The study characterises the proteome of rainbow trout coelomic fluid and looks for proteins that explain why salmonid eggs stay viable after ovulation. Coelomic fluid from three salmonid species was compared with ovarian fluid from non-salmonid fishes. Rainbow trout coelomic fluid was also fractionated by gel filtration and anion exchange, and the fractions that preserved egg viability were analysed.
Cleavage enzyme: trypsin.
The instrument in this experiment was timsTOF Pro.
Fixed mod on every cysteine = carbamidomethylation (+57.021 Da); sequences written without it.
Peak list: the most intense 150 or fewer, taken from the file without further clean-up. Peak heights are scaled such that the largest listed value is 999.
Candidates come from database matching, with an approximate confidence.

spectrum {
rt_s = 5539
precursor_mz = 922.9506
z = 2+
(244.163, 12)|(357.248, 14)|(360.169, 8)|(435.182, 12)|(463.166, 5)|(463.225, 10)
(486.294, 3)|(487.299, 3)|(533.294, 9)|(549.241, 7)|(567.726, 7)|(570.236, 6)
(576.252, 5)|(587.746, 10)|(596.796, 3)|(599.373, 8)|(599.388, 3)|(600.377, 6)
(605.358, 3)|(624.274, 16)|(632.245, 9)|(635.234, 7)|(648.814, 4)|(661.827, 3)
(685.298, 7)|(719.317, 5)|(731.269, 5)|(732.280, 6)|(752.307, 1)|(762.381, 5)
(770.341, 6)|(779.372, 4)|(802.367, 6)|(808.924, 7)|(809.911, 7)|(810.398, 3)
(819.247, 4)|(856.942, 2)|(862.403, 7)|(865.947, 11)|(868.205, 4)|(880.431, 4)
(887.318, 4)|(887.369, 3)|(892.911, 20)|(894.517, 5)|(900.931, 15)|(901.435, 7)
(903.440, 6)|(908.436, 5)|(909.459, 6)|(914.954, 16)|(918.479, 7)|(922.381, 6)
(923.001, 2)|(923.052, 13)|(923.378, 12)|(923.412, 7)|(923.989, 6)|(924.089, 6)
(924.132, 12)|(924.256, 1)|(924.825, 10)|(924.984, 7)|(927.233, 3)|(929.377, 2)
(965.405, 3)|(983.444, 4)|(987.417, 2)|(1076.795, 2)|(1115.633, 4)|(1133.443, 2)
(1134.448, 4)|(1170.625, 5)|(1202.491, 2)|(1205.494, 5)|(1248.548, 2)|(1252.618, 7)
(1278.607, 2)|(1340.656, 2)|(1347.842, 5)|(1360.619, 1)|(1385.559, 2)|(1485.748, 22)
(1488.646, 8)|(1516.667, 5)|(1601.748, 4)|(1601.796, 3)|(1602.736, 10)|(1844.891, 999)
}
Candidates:
1) LEQLENETSEWELPK: 60%
What each peak is: 244.163 (y2), 357.248 (y3), 486.294 (y4), 1488.646 (b12), 1601.748 (b13), 1602.736 (y13), 1844.891 (precursor)